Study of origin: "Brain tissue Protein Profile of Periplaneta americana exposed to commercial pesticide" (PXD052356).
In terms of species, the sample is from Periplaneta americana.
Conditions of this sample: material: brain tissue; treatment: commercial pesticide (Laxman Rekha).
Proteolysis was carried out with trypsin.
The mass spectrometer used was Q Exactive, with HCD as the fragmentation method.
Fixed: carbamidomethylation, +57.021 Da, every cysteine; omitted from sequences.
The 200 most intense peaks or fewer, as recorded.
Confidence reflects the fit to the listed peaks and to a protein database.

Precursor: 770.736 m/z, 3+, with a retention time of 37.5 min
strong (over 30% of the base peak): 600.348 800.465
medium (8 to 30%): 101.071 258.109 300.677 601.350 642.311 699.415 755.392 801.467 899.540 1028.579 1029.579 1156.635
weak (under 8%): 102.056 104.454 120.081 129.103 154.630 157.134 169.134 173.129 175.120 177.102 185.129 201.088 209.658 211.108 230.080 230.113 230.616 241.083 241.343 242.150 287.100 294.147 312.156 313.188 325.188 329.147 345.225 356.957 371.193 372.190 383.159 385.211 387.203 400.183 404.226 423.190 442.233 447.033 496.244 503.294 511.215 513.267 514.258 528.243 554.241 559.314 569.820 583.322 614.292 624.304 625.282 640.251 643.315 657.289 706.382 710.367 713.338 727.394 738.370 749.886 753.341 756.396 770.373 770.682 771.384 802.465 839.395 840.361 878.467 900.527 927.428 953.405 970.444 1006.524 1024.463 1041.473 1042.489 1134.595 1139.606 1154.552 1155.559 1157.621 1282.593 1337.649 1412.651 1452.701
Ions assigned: {"600.35": "y5", "800.47": "y7", "601.35": "y5 isotope", "1028.58": "y9", "899.54": "y8", "699.42": "y6", "258.11": "int. QE", "801.47": "y7 isotope", "300.68": "y5^2+", "642.31": "b6", "101.07": "imm Q", "1156.64": "y10", "755.39": "b7", "1029.58": "y9 isotope", "157.13": "a2", "513.27": "b5", "400.18": "int. LGDN", "313.19": "b3", "325.19": "int. PVQ", "442.23": "b4", "624.30": "b6-H2O", "583.32": "y5-NH3", "643.32": "b6 isotope", "185.13": "b2", "1139.61": "y10-NH3", "569.82": "y10-H2O^2+", "175.12": "y1", "802.47": "y7 2nd isotope", "329.15": "int. QEA", "242.15": "int. LQ", "404.23": "y3", "287.10": "int. GDN", "625.28": "b6-NH3", "1024.46": "b10-NH3", "102.06": "imm E", "503.29": "y4", "496.24": "b5-NH3", "756.40": "b7 isotope", "230.11": "int. QT", "371.19": "int. LQE", "387.20": "y3-NH3", "738.37": "b7-NH3", "201.09": "int. EA", "230.08": "int. DN"}
Ranked matches:
#1 ALQEAELGDNIQEVTVPVQTR (confidence 0.99)
Modifications: none
Share of listed intensity explained: 77%
Cleavages seen: 15 of 20
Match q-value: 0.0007
Species: Periplaneta americana
Neutral mass: 2309.186 Da